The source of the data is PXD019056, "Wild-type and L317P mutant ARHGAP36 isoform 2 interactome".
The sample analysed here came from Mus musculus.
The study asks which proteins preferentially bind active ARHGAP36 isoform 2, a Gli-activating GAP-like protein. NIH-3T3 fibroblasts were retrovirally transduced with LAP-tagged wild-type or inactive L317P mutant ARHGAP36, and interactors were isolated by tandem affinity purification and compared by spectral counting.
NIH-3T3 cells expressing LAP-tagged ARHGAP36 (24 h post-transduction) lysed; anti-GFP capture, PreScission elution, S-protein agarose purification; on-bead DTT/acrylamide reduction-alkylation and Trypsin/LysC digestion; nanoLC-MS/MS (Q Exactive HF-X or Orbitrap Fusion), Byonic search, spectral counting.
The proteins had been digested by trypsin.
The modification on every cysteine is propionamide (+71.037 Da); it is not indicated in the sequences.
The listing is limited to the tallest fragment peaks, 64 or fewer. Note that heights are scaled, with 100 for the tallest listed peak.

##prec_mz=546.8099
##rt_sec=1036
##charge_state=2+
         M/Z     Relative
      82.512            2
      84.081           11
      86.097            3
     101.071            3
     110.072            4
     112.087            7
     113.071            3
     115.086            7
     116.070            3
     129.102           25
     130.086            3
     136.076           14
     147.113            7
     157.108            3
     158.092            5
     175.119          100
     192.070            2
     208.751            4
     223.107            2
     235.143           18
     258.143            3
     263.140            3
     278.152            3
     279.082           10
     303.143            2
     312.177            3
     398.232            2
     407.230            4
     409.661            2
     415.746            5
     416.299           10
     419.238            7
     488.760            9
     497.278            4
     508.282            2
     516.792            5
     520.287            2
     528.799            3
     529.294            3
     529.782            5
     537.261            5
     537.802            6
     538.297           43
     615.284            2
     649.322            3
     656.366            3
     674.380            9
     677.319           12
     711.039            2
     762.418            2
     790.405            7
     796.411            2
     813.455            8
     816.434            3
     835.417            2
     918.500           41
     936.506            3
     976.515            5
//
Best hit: VYREELKR
Probability correct: 99%
Next best: none
Modified residues: none
Chemical formula: C48H81N15O14
Theoretical neutral mass: 1091.6087 Da
Precursor mass error: -3.2 ppm
Share of listed intensity explained: 71%
Cleavages seen: 6 of 7
From protein: Annexin A1 (Anxa1, P10107)
Position in protein: 155-162
Precursor neutral mass: 1091.605 Da
What each peak is: 175.119 (y1) | 416.299 (y3) | 674.380 (y5) | 415.746 (y6^2) | 497.278 (y7^2) | 263.140 (b2) | 419.238 (b3) | 677.319 (b5) | 790.405 (b6) | 918.500 (b7) | 157.108 (y1-H2O) | 158.092 (y1-NH3) | 656.366 (y5-H2O) | 813.455 (y6-NH3) | 407.230 (y6-NH3^2) | 976.515 (y7-NH3) | 488.760 (y7-NH3^2) | 235.143 (a2) | 537.802 (p-H2O^2) | 538.297 (p-NH3^2) | 84.081 (Imm-K-NH3) | 86.097 (Imm-L/I) | 112.087 (Imm-R-NH3) | 136.076 (Imm-Y)